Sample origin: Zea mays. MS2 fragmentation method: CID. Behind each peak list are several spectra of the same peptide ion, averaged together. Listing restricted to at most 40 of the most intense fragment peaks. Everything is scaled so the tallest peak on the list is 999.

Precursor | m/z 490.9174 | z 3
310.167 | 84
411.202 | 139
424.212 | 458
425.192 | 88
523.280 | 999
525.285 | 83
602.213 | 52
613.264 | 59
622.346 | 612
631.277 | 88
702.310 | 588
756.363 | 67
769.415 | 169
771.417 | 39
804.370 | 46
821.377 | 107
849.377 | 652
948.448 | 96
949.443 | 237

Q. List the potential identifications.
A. KHYSDAFVVGGYK (99%)

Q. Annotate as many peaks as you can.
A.
m/z 424.212: y4
m/z 523.280: y5
m/z 622.346: y6
m/z 769.415: y7
m/z 631.277: b5
m/z 702.310: b6
m/z 849.377: b7
m/z 425.192: b7(2+)
m/z 948.448: b8
m/z 613.264: b5-18
m/z 821.377: a7

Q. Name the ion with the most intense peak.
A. m/z 523.280 represents y5, namely the last 5 residues (VGGYK), charge 1+.